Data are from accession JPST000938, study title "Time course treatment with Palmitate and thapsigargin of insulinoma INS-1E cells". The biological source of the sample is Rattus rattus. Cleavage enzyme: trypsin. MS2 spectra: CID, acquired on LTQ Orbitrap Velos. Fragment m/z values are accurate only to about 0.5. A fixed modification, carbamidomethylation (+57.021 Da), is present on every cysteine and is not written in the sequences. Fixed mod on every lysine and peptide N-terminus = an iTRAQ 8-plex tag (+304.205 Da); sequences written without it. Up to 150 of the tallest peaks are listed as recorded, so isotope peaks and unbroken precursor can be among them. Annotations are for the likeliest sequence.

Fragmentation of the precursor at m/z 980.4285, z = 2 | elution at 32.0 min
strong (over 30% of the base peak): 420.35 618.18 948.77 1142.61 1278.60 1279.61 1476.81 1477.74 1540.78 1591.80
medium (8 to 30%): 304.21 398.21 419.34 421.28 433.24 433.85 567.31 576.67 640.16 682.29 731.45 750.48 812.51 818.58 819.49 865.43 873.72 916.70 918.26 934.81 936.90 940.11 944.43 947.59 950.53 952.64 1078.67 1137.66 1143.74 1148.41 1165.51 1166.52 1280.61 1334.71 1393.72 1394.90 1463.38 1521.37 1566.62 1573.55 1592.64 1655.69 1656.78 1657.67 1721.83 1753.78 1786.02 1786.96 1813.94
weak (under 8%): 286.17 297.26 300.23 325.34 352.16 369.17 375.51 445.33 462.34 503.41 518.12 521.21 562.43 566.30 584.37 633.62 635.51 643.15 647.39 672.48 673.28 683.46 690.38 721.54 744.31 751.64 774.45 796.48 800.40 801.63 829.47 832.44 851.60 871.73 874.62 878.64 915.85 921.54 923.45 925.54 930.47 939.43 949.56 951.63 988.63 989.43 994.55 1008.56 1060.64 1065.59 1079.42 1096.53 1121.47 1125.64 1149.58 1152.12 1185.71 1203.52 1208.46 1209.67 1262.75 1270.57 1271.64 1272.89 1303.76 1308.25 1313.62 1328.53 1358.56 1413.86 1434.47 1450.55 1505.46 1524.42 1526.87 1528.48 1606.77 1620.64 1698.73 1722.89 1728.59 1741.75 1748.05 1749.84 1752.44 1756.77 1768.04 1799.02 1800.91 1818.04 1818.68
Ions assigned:
ion	m/z
y2 +ER	304.21
y3 +E	433.24
y4 +E	562.43
y5 +Q	690.38
y6 +Q	818.58
y7 +E	947.59
y8 +W(+31.99)	1165.51
y9 +L	1278.60
y9^2	640.16
y10 +D	1393.72
y11 +M(+15.99)	1540.78
b1 +D	420.35
b2 +M(+15.99)	567.31
b3 +D	682.29
b6 +LW(+31.99)E	1142.61
b7 +Q	1270.57
b11	1786.02
y2-H2O	286.17
y5-H2O	672.48
y6-H2O	800.40
y7-NH3	930.47
b1 13C	421.28
b3 13C	683.46
b6 13C	1143.74
y8 13C	1166.52
b7 13C	1271.64
y9 13C	1279.61
y10 13C	1394.90
b11 13C	1786.96
Best hit: DM(+15.99)DLW(+31.99)EQQEEER
Probability: 90%
Also possible: none
Mods: oxidation on M2 and dioxidation on W5
Molecular formula: C73[13C]7H122N21[15N]O33S
Calculated monoisotopic mass: 1958.8471 Da
Error: -2.3 ppm
Share of listed intensity explained: 30%
Backbone bonds with an ion: 11 of 11
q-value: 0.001
Protein match: Eukaryotic translation initiation factor 3 subunit A (Eif3a, Q1JU68)